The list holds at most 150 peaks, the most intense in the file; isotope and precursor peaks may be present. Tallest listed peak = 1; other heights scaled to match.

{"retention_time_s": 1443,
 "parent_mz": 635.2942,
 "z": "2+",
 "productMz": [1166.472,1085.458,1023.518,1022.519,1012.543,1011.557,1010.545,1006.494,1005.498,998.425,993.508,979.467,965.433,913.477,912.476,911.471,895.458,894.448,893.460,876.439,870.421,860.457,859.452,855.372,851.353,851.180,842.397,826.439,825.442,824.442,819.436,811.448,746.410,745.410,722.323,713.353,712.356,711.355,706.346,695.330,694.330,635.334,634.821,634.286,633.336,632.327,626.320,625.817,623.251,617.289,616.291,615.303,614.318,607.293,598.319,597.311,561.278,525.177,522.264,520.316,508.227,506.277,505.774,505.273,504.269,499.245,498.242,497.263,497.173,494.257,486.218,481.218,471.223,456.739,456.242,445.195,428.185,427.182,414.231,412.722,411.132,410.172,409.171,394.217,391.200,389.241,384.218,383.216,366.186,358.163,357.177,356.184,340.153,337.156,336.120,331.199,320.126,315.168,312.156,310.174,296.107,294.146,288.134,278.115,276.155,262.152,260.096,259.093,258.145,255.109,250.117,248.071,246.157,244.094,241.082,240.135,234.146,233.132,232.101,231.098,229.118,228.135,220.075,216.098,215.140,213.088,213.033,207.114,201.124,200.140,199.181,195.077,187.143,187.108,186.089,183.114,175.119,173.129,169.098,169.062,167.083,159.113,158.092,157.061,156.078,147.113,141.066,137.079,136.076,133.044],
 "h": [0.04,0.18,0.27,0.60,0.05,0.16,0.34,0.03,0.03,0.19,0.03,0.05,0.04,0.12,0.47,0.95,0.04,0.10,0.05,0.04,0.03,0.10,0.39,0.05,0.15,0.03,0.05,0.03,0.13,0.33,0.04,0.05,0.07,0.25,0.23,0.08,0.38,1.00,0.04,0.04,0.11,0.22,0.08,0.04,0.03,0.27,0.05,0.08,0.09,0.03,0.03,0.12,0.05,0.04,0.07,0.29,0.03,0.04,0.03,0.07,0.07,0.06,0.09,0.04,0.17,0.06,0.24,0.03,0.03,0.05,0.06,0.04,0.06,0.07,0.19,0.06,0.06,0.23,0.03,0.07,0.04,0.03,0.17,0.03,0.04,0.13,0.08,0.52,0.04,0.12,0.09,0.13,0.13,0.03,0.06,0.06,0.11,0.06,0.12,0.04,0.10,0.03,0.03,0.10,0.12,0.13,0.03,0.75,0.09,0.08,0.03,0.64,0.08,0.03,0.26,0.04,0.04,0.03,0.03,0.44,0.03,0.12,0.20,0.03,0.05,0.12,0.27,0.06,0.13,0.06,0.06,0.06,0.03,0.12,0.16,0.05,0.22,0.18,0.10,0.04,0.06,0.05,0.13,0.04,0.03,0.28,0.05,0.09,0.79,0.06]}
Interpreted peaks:
133.044 → immonium C(cam)
136.076 → immonium Y
137.079 → immonium Y M+1
147.113 → y1
220.075 → a2
248.071 → b2
258.145 → y2-H2O
276.155 → y2
340.153 → internal DLE-H2O
357.177 → internal IQD
358.163 → internal DLE
389.241 → y3
391.200 → internal YNI
411.132 → b3
471.223 → internal NIQD
486.218 → internal QDLE
504.269 → y4
505.273 → y4 M+1
525.177 → b4
614.318 → y5-H2O
615.303 → y5-NH3
632.327 → y5
633.336 → y5 M+1
745.410 → y6
746.410 → y6 M+1
859.452 → y7
860.457 → y7 M+1
1005.498 → y8-NH3
1006.494 → y8-NH3 M+1
1022.519 → y8
1023.518 → y8 M+1
Proposed sequence: SC[+57.0215]YNIQDLEK
How sure: 99%
Could also be: none found
Calculated monoisotopic mass: 1268.5707 Da
Intensity explained: 28%
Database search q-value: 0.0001
Residues whose order the peaks leave open: S1-C2
Looks chimeric with: NASFEVDMDSR/2 at m/z 635.77, with y1 175.119, b2 186.089, y2 262.152, y5 623.251, y7 851.353, y8 998.425, y9 1085.458

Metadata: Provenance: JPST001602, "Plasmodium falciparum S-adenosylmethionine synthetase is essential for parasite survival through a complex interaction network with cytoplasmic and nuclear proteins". Conditions of this sample: organism: Plasmodium falciparum; strain: NF54; extract: streptavidin pull-down of biotinylated proteins; method: nanoLC-MS/MS Orbitrap Exploris 480 DDA positive mode. The proteins had been digested by trypsin. For these spectra the fragmentation method was HCD.